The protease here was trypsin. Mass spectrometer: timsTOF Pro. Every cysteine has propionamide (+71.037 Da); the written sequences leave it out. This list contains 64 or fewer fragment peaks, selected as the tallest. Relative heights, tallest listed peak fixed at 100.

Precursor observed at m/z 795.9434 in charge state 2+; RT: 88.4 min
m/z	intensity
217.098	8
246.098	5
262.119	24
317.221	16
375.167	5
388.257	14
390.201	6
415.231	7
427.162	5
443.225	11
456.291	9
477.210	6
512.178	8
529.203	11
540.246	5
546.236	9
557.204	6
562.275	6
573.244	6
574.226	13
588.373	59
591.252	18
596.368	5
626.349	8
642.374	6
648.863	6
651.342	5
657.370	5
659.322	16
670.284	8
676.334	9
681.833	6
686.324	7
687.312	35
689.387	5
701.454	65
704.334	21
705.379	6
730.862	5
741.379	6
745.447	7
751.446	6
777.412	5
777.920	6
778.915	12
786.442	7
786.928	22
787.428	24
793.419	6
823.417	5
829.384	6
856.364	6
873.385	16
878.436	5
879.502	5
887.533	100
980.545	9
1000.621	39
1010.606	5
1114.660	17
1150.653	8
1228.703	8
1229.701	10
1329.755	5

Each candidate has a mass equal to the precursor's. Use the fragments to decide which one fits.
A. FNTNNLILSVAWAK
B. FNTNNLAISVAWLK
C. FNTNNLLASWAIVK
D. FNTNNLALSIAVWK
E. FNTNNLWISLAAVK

Answer: E, FNTNNLWISLAAVK.

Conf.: 99%
Explained peaks:
317.221: y(3)
388.257: y(4)
588.373: y(6)
701.454: y(7)
887.533: y(8)
1000.621: y(9)
1114.660: y(10)
1228.703: y(11)
1329.755: y(12)
262.119: b(2)
477.210: b(4)
591.252: b(5)
704.334: b(6)
573.244: b(5)-H2O
574.226: b(5)-NH3
686.324: b(6)-H2O
687.312: b(6)-NH3
873.385: b(7)-NH3
786.928: prec-H2O 2+
787.428: prec-NH3 2+
443.225: internal TNNL
1229.701: y(11) isotope